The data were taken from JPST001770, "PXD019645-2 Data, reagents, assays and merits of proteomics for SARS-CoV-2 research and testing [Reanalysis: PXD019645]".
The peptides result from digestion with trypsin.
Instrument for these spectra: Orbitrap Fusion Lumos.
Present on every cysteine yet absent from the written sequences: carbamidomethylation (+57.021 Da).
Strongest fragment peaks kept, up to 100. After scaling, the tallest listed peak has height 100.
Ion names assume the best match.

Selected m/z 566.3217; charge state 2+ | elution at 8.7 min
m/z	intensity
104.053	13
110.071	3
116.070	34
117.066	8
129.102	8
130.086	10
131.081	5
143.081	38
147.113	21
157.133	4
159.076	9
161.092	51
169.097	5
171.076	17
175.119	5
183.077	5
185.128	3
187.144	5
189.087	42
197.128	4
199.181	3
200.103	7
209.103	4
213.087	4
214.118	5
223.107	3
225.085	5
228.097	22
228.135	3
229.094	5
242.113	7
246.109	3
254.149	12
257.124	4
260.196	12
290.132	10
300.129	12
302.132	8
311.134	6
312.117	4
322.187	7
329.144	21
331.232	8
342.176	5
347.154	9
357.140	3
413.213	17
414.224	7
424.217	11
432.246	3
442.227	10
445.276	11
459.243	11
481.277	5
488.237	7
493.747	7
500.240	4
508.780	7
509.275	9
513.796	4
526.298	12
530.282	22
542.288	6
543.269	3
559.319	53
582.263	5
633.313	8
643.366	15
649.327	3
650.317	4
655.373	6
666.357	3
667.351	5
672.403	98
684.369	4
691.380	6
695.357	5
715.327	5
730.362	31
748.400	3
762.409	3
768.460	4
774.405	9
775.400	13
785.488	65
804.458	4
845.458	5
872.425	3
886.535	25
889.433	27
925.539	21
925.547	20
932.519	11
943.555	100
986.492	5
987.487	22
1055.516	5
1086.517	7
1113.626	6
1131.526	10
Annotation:
| m/z | ion |
|---|---|
| 147.113 | y(1) +K |
| 260.196 | y(2) +I |
| 331.232 | y(3) +A |
| 445.276 | y(4) +N |
| 559.319 | y(5) +N |
| 672.403 | y(6) +L |
| 785.488 | y(7) +L |
| 886.535 | y(8) +T |
| 943.555 | y(9) +G |
| 189.087 | b(2) +ST |
| 246.109 | b(3) +G |
| 347.154 | b(4) +T |
| 129.102 | y(1)-H2O |
| 130.086 | y(1)-NH3 |
| 542.288 | y(5)-NH3 |
| 655.373 | y(6)-NH3 |
| 768.460 | y(7)-NH3 |
| 925.547 | y(9)-H2O |
| 513.796 | y(10)-H2O²⁺ |
| 171.076 | b(2)-H2O |
| 228.097 | b(3)-H2O |
| 329.144 | b(4)-H2O |
| 442.227 | b(5)-H2O |
| 161.092 | a(2) |
| 131.081 | internal TG-CO |
| 157.133 | internal AI-CO |
| 159.076 | internal TG |
| 185.128 | internal AI |
| 228.135 | internal LN |
| 229.094 | internal NN |
| 300.129 | internal NNA |
| 342.176 | internal LNN |
| 413.213 | internal LNNA |
Candidates:
1) STGTLLNNAIK | very strong, 99%
Modifications: none; Calculated mass: 1130.6295 Da; Mass error: -0.6 ppm; Share of listed intensity explained: 55%; Precursor neutral mass: 1130.629 Da; Order not fixed by the main ion series: S1-T2